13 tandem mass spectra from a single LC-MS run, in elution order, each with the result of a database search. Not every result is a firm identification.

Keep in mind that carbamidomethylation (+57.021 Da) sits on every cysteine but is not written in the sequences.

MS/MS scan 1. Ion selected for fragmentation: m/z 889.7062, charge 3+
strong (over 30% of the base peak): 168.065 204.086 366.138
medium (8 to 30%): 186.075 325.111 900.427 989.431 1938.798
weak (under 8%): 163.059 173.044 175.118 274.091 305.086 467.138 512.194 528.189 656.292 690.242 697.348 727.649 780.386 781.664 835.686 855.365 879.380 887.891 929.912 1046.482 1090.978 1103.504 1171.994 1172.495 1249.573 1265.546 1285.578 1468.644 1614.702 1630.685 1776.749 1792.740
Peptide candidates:
  NHTHGACLVECPSHR with an N-glycan of about 892 Da, composition not settled	0.90
Fragment ions:
HexNAc-2H2O oxonium 168.065
y1 175.118
HexNAc-H2O oxonium 186.075
HexNAc oxonium 204.086
HexHexNAc oxonium 366.138
Hex2HexNAc oxonium 528.189
y5 656.292
Y2(3+) 727.649
Y3(3+) 781.664
Y4(3+) 835.686
Y0(2+) 887.891
Y1(2+) 989.431
Y2(2+) 1090.978
Y3(2+) 1171.994
Y3(2+) M+1 1172.495
y11 1285.578

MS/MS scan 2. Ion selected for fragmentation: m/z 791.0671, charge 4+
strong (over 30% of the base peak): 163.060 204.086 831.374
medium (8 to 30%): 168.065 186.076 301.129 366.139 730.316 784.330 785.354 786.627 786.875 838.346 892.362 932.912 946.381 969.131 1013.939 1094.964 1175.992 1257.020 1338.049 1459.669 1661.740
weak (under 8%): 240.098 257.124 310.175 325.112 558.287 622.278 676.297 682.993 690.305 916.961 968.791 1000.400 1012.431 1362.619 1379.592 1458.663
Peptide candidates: no reliable match

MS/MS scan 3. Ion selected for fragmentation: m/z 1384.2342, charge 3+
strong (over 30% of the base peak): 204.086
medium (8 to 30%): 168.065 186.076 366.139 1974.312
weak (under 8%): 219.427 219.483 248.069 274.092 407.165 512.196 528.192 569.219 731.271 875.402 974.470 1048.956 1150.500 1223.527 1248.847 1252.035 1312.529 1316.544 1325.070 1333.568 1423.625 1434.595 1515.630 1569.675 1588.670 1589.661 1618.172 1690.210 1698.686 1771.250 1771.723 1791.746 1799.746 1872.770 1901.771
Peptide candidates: unknown

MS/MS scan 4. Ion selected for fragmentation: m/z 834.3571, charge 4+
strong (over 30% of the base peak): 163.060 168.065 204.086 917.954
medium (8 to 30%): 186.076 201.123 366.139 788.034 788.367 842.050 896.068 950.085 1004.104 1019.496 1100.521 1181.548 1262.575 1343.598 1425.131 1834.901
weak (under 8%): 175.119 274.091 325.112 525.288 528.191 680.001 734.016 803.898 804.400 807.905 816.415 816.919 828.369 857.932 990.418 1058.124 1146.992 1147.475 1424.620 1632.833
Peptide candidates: none found

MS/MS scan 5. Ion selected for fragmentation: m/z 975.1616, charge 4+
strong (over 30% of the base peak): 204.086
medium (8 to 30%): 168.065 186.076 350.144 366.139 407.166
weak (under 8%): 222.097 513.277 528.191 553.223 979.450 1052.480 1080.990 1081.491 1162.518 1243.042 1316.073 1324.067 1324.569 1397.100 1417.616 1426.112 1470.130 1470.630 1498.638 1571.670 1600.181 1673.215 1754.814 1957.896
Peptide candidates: unidentified

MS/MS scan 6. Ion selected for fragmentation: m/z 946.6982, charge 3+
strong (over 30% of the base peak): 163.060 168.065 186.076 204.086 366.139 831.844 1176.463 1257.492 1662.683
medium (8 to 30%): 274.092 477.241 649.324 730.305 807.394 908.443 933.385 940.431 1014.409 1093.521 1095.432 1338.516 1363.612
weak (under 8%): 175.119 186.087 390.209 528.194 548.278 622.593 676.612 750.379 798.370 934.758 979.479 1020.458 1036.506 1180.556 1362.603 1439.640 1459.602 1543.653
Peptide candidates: unknown

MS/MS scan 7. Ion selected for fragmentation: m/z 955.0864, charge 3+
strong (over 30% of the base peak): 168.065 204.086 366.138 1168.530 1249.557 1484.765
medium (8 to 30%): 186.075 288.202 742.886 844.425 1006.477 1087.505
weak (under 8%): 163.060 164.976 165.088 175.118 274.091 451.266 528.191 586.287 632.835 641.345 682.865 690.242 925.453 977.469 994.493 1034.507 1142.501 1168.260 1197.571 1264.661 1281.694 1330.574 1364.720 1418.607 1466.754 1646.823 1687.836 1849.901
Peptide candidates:
  ITVHGN(HexNAc3Hex6)GSLDIR	0.90
Formula: C114H191N21O63
Order not shown by the fragments: I1-H4, G5-D10
Fragment ions:
HexNAc-2H2O oxonium 168.065
y1 175.118
HexNAc-H2O oxonium 186.075
HexNAc oxonium 204.086
y2 288.202
HexHexNAc oxonium 366.138
b4 451.266
Hex2HexNAc oxonium 528.191
Y0(2+) 641.345
Y1(2+) 742.886
Y2(2+) 844.425
Y3(2+) 925.453
b10-NH3 977.469
b10 994.493
Y4(2+) 1006.477
Y5(2+) 1087.505
Y0 1281.694
Y1 1484.765
Y2 1687.836
Y3 1849.901

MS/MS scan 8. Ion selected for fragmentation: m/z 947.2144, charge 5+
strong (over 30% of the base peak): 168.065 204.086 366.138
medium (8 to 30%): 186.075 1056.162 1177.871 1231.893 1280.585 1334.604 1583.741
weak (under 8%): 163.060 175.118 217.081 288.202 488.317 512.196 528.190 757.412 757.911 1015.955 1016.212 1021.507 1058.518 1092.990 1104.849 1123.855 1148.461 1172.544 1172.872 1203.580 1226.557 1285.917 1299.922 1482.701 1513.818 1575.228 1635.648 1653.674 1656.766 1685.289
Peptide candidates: unassigned

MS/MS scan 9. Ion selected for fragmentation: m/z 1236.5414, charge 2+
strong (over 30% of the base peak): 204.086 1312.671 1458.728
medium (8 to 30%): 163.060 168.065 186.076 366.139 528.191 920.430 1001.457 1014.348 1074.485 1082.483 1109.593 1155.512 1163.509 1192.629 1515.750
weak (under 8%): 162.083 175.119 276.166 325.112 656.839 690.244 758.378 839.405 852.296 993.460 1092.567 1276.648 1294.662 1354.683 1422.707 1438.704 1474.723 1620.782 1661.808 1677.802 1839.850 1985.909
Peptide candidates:
  GSLSYLN(HexNAc2Hex5Fuc1)VTR	0.90
Formula: C100H166N16O55
Order not shown by the fragments: G1-V8
Fragment ions:
HexNAc-2H2O oxonium 168.065
y1 175.119
HexNAc-H2O oxonium 186.076
HexNAc oxonium 204.086
y2 276.166
HexHexNAc oxonium 366.139
Hex2HexNAc oxonium 528.191
Y1(2+) 656.839
Y2(2+) 758.378
Y3(2+) 839.405
Y4(2+) 920.430
Y5(2+) 1001.457
Y0 1109.593
Y1 1312.671
Y1+Fuc 1458.728
Y2 1515.750
Y2+Fuc 1661.808
Y3 1677.802
Y4 1839.850

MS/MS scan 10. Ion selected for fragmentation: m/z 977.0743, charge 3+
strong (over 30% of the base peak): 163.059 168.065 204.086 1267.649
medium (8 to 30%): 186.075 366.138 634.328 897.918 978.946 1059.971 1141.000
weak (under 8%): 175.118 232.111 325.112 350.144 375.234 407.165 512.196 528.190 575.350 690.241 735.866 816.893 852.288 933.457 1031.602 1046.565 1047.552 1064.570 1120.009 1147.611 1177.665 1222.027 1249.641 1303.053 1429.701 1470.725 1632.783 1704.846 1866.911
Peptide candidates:
  EFNVTVTVR with an N-glycan of about 1865 Da, composition not settled	0.90
Fragment ions:
HexNAc-2H2O oxonium 168.065
y1 175.118
HexNAc-H2O oxonium 186.075
HexNAc oxonium 204.086
HexHexNAc oxonium 366.138
y3 375.234
Hex2HexNAc oxonium 528.190
y5 575.350
Y1(2+) 634.328
Y2(2+) 735.866
Y3(2+) 816.893
Y4(2+) 897.918
Y5(2+) 978.946
Y0 1064.570
Y1 1267.649
Y2 1470.725
Y3 1632.783

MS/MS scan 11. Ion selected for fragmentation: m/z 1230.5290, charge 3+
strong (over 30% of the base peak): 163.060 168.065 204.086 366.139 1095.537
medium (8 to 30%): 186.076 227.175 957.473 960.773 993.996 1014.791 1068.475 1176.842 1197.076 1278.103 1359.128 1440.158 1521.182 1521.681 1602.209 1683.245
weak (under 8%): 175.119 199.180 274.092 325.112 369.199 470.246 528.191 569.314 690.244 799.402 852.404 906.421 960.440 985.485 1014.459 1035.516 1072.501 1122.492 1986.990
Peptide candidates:
  ILLTCSLNDSATEVTGHR carrying about 1703 Da of N-glycan of unsettled composition	0.90
Fragment ions:
HexNAc-2H2O oxonium 168.065
y1 175.119
HexNAc-H2O oxonium 186.076
a2 199.180
HexNAc oxonium 204.086
b2 227.175
HexHexNAc oxonium 366.139
y3 369.199
y4 470.246
Hex2HexNAc oxonium 528.191
y5 569.314
y7 799.402
Y3(3+) 852.404
Y4(3+) 906.421
y9 957.473
Y5(3+) 960.440
Y5(3+) M+1 960.773
Y0(2+) 993.996
y10 1072.501
Y1(2+) 1095.537
Y2(2+) 1197.076
Y3(2+) 1278.103
Y4(2+) 1359.128
Y5(2+) 1440.158
Y0 1986.990

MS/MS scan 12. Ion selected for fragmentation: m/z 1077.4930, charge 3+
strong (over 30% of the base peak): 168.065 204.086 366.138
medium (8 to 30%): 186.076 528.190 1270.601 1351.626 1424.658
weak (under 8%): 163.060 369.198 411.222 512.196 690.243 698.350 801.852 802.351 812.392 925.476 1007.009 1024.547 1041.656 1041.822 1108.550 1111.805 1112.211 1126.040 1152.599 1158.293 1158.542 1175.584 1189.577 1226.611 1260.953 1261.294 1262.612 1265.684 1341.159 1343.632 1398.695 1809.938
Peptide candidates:
  LNDTTLQVLNTWYTK, glycosylated (about 1420 Da of glycan, composition uncertain), taking the precursor as the M+1 isotope peak	0.90
Fragment ions:
HexNAc-2H2O oxonium 168.065
HexNAc-H2O oxonium 186.076
HexNAc oxonium 204.086
HexHexNAc oxonium 366.138
y3 411.222
Hex2HexNAc oxonium 528.190
y5 698.350
y6 812.392
y7 925.476
Y1(2+) 1007.009
y8 1024.547
Y2(2+) 1108.550
y9 1152.599
Y3(2+) 1189.577
y10 1265.684
Y4(2+) 1270.601
Y5(2+) 1351.626
Y0 1809.938

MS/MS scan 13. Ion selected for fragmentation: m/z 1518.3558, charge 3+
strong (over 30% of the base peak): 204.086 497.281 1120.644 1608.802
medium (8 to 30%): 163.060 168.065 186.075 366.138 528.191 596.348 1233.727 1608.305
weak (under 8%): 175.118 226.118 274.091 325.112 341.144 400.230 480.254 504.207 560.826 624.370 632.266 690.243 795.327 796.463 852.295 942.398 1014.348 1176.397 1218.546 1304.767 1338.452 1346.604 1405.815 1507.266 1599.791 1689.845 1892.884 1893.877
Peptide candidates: no confident match

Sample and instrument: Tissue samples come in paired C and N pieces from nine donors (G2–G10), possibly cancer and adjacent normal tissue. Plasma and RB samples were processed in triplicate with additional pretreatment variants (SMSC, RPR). Protease used: trypsin. Fragmentation: HCD.